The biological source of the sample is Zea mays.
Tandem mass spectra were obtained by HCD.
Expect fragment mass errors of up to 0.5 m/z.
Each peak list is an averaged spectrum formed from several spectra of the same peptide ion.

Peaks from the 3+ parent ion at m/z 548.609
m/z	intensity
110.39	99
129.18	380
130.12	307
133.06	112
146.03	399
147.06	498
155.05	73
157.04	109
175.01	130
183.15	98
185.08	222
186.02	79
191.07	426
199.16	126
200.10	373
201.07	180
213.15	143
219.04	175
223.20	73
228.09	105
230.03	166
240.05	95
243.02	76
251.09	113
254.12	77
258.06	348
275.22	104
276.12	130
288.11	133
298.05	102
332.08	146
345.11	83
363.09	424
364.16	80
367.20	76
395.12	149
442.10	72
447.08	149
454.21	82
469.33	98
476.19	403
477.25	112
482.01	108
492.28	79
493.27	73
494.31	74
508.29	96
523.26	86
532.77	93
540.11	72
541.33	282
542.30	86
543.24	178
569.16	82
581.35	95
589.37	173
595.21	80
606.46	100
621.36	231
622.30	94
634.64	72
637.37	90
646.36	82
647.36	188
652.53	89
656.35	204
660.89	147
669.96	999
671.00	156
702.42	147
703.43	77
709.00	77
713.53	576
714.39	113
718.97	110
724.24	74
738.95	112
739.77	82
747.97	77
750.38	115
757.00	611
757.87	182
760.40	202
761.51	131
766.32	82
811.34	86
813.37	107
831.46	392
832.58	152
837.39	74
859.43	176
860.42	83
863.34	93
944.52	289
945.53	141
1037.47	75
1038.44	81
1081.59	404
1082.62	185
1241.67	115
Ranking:
- MSSPC(cam)HIELILSEK	99%
Modifications: carbamidomethylation on C5; Share of listed intensity explained: 46%; Residues whose order the peaks leave open: none
Annotation: 147.06 = y1, 191.07 = a2, 219.04 = b2, 258.06 = y2-H2O, 276.12 = y2, 345.11 = y3-H2O, 363.09 = y3, 364.16 = y3 isotope, 476.19 = y4, 477.25 = y4 isotope, 541.33 = y9++, 589.37 = y5, 621.36 = y10++, 669.96 = y11++, 702.42 = y6, 703.43 = y6 isotope, 713.53 = y12++, 747.97 = y13-H2O++, 757.00 = y13++, 813.37 = b7, 831.46 = y7, 832.58 = y7 isotope, 944.52 = y8, 945.53 = y8 isotope, 1037.47 = b9-H2O, 1081.59 = y9, 1082.62 = y9 isotope, 1241.67 = y10